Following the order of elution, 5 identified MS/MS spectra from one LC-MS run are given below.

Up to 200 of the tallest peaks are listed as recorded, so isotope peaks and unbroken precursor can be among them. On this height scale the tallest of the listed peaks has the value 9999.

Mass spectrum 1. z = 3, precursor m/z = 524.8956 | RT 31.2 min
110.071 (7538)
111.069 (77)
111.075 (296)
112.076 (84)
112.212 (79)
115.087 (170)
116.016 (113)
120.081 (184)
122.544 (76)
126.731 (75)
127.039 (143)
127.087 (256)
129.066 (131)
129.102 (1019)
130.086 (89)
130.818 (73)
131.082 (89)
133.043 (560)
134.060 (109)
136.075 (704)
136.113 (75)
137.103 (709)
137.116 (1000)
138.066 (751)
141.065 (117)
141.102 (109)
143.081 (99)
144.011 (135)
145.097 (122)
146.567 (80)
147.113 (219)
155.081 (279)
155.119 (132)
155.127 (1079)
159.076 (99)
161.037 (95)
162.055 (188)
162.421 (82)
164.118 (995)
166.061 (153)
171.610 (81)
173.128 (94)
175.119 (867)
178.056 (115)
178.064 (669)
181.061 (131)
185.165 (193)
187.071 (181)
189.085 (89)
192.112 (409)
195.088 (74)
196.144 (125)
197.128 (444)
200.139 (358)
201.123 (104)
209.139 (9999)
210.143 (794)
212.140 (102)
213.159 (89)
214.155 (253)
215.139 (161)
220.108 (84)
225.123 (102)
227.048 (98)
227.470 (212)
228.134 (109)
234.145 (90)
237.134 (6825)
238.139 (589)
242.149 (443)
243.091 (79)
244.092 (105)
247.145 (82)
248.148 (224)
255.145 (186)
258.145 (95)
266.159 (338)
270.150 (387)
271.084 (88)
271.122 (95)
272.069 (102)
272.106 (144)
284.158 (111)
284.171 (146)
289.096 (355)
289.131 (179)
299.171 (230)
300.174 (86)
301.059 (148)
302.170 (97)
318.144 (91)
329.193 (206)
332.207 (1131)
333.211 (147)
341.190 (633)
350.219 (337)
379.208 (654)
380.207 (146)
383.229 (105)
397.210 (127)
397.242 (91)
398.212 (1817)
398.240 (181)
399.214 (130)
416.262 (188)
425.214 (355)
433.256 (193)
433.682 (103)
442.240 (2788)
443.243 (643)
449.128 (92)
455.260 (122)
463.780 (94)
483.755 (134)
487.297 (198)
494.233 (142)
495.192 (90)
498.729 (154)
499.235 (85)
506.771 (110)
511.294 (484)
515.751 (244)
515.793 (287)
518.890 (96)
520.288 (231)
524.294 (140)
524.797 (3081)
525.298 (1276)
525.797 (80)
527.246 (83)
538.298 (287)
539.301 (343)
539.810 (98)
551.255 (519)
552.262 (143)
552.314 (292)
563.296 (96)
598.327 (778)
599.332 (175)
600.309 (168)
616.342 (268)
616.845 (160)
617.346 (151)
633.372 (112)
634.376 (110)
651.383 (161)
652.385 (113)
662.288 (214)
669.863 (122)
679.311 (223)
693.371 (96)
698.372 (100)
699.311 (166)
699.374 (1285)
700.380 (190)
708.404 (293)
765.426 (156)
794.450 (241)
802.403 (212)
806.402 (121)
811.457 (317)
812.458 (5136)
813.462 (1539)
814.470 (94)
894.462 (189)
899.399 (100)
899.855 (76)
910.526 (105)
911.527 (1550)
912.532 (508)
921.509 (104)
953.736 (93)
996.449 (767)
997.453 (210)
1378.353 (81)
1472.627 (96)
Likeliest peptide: C[+57.0215]QC[+57.0215]KPGYQGDGFR, probability 90%
Mods: carbamidomethylation on C1 and carbamidomethylation on C3; Calculated monoisotopic mass: 1571.6609 Da; Neutral mass: 1571.665 Da; Residues the ladder does not order: C1-Q2, G6-Y7, G11-F12
What each peak is: y1 = 175.119; y3 = 379.208; y4 = 494.233; y5 = 551.255; y6 = 679.311; y8 = 899.399; y9 = 996.449; y9++ = 498.729; b2 = 289.096; b3 = 449.128; y6-NH3 = 662.288; b2-H2O = 271.084; b2-NH3 = 272.069; a1 = 133.043; p-H2O+++ = 518.890; F immonium = 120.081; Y immonium = 136.075; y9++ M+1 = 499.235; y5 M+1 = 552.262; y9 M+1 = 997.453

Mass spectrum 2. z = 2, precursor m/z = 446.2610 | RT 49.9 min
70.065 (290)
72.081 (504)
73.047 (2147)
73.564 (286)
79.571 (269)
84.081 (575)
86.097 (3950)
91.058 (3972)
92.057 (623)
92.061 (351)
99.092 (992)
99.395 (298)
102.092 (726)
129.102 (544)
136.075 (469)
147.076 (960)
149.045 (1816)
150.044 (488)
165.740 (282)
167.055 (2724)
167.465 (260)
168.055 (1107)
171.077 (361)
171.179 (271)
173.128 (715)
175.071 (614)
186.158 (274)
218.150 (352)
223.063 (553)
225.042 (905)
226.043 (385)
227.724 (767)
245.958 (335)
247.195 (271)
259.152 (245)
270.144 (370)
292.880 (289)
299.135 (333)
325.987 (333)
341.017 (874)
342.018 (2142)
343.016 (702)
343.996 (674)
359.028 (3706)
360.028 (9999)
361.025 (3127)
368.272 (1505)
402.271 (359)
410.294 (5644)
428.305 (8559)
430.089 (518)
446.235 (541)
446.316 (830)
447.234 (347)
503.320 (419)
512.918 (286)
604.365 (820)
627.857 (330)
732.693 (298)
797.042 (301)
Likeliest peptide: SSLTTALAK, probability 90%
Mods: none; Calculated monoisotopic mass: 890.5073 Da; Neutral mass: 890.507 Da; Residues the ladder does not order: A6-L7, A8-K9
What each peak is: y2 = 218.150; y4 = 402.271; y5 = 503.320; y6 = 604.365; b2 = 175.071; y1-H2O = 129.102; b3-H2O = 270.144; a2 = 147.076; K-NH3 immonium = 84.081; L/I immonium = 86.097

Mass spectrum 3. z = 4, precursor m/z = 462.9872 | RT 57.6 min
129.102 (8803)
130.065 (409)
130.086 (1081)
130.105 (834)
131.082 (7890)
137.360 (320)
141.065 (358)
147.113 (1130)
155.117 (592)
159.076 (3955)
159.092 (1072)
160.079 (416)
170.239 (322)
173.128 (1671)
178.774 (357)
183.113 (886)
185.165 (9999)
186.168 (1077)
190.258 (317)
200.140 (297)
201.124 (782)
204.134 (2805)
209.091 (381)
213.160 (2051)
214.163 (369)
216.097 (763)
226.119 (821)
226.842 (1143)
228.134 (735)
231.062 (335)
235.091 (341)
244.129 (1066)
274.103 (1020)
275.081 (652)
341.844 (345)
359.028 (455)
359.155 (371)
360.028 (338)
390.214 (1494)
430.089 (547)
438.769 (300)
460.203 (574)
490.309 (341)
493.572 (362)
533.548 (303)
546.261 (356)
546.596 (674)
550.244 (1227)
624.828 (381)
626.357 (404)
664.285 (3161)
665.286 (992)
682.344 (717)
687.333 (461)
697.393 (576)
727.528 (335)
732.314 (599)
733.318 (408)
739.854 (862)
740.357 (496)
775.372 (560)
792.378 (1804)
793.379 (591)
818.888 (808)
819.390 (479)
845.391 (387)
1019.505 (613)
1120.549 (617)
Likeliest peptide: VLSADDKTNIKNC[+57.0215]WGK, probability 99%
Mods: carbamidomethylation on C13; Calculated monoisotopic mass: 1847.9200 Da; Neutral mass: 1847.920 Da; Residues the ladder does not order: V1-L2, N9-I10
What each peak is: y1 = 147.113; y2 = 204.134; y3 = 390.214; y4 = 550.244; y5 = 664.285; y6 = 792.378; y8 = 1019.505; y9 = 1120.549; y10++ = 624.828; y11++ = 682.344; y12++ = 739.854; y12+++ = 493.572; y13++ = 775.372; y14++ = 818.888; y14+++ = 546.261; b2 = 213.160; y1-H2O = 129.102; y1-NH3 = 130.086; a2 = 185.165; int. SA-CO = 131.082; int. SA-H2O = 141.065; int. SA = 159.076; int. LS-CO = 173.128; int. LS-H2O = 183.113; int. NI-CO = 200.140; int. LS = 201.124; int. TN = 216.097; int. NI = 228.134; int. DD = 231.062; int. DK = 244.129; int. SAD = 274.103; int. NC[+57.0215] = 275.081; int. DDK = 359.155; int. DDKT = 460.203; W immonium = 159.092; y1-H2O M+1 = 130.105; int. SA M+1 = 160.079; a2 M+1 = 186.168; b2 M+1 = 214.163; y14+++ M+1 = 546.596; y5 M+1 = 665.286; y12++ M+1 = 740.357; y6 M+1 = 793.379; y14++ M+1 = 819.390

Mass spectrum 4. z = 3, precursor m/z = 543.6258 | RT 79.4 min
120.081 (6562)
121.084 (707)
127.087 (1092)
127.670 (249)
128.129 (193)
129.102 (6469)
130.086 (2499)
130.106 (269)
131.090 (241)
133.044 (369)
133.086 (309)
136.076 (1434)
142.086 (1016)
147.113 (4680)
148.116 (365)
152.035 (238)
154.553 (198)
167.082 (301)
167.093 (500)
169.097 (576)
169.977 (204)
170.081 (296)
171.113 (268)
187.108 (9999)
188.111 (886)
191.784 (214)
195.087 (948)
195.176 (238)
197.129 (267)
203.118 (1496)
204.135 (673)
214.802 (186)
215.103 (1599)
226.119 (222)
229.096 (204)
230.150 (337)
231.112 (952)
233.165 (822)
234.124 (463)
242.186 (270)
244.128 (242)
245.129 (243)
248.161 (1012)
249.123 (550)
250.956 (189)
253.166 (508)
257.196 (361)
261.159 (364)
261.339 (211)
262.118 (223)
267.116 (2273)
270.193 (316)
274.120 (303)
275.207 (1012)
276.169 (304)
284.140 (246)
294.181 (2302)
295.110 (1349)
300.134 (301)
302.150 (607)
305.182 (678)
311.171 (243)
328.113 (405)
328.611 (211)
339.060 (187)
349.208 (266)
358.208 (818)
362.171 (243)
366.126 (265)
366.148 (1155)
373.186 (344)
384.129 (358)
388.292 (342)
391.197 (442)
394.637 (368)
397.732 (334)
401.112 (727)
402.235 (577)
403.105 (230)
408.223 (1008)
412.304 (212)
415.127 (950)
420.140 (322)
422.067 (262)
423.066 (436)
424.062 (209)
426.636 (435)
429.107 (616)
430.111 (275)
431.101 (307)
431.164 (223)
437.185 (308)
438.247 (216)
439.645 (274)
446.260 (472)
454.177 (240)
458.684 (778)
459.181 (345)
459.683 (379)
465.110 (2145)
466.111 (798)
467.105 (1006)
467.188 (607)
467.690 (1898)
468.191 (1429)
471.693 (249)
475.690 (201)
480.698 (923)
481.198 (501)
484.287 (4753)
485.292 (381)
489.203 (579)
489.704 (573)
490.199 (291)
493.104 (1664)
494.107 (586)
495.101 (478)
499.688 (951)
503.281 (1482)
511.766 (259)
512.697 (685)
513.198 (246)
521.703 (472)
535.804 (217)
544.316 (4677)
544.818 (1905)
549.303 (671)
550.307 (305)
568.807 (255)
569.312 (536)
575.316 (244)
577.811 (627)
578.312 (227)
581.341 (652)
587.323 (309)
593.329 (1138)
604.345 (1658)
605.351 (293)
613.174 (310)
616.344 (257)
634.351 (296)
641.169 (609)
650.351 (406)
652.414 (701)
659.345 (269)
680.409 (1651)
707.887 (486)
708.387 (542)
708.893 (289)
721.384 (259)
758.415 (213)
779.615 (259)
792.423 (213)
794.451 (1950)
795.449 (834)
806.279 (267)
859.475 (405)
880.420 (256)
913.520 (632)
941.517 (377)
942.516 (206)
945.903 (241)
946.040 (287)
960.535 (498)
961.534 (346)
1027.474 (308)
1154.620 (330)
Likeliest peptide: DVFLGHTNVEEIKK, probability 99%
Mods: none; Calculated monoisotopic mass: 1627.8570 Da; Neutral mass: 1627.856 Da; Residues the ladder does not order: D1-V2, T7-E11
What each peak is: y1 = 147.113; y2 = 275.207; y3 = 388.292; y8 = 960.535; y9++ = 549.303; y10 = 1154.620; y10++ = 577.811; y11++ = 634.351; y12++ = 707.887; b2 = 215.103; b3 = 362.171; y1-H2O = 129.102; y1-NH3 = 130.086; y2-H2O = 257.196; y10-H2O++ = 568.807; a2 = 187.108; F immonium = 120.081; F immonium M+1 = 121.084; y1-H2O M+1 = 130.106; y1-NH3 M+1 = 131.090; y1 M+1 = 148.116; a2 M+1 = 188.111; y10++ M+1 = 578.312; y12++ M+1 = 708.387; y12++ M+2 = 708.893; y8 M+1 = 961.534

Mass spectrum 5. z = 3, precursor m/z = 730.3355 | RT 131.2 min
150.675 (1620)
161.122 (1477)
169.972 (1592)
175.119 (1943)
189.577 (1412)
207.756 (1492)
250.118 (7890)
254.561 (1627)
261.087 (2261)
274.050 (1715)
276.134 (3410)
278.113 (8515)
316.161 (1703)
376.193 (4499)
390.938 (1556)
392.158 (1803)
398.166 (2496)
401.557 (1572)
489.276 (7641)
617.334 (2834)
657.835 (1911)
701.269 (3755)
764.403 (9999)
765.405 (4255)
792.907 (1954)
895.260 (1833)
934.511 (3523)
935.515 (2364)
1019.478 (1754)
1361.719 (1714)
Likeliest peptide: NYNPGDQSTDYGIFQINSR, probability 90%
Mods: none; Calculated monoisotopic mass: 2187.9821 Da; Neutral mass: 2187.985 Da; Residues the ladder does not order: N1-Y2, P4-Y11, G12-I13, N17-S18
What each peak is: y1 = 175.119; y3 = 376.193; y4 = 489.276; y5 = 617.334; y6 = 764.403; y8 = 934.511; b2 = 278.113; b3 = 392.158; b2-NH3 = 261.087; a2 = 250.118; int. FQ = 276.134; int. PGDQ = 398.166; y6 M+1 = 765.405; y8 M+1 = 935.515

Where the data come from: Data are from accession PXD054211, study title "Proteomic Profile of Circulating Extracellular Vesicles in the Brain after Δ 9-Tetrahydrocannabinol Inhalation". The sample was sourced from Rattus norvegicus. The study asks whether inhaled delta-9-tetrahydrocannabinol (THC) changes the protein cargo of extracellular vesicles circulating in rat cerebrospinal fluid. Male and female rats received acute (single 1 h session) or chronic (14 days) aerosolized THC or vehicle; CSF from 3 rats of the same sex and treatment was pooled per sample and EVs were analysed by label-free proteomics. Sample details: strain: Wistar; material: cerebrospinal fluid extracellular vesicles; extract: size-exclusion EV isolation, RIPA lysis, tryptic digest. Digest: trypsin. The data come from Q Exactive HF-X.